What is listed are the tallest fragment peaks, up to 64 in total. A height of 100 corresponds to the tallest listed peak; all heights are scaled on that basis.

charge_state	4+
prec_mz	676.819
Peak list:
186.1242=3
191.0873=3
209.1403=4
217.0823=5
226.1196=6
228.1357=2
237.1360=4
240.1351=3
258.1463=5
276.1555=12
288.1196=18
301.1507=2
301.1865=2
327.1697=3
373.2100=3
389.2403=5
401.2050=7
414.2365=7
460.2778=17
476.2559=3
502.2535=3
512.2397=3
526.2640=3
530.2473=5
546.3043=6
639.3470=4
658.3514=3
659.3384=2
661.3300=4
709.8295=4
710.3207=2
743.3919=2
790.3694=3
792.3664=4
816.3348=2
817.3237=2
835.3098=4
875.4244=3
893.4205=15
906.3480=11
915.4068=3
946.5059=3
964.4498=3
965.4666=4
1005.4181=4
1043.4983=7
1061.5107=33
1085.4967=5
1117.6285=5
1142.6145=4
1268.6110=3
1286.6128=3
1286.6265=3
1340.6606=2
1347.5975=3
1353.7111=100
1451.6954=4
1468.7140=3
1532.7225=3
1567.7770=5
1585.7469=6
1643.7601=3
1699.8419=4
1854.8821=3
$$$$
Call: APGTAYDDDVLGKDPQPATMDHYVK, probability 0.99
Calculated monoisotopic mass: 2703.2486 Da | Share of listed intensity explained: 31% | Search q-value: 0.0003 | Source protein: Neutral metalloproteinase (prtS, A0ABY3Z6J2) | Taxon: Streptomyces rimosus | Measured neutral mass: 2703.247 Da
Marked peaks: b(3) at 226.1196, int GKD at 301.1507, b(4) at 327.1697, int LGKD at 414.2365, y(4) at 546.3043, y(5) at 661.3300, b(14)++ at 709.8295, y(6) at 792.3664, y(7)-H2O at 875.4244, y(7) at 893.4205, b(9) at 906.3480, y(8) at 964.4498, b(10) at 1005.4181, y(9)-H2O at 1043.4983, y(9) at 1061.5107, y(23)++ at 1268.6110, b(13)-NH3 at 1286.6128, y(11) at 1286.6265, b(16) at 1643.7601, y(15) at 1699.8419

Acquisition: The sample material stems from Streptomyces rimosus subsp. rimosus. The sample: material: cells. Enzyme: trypsin. Spectra from Q Exactive HF. Fragment m/z values are singly charged equivalents where a charge could be assigned, and as recorded otherwise.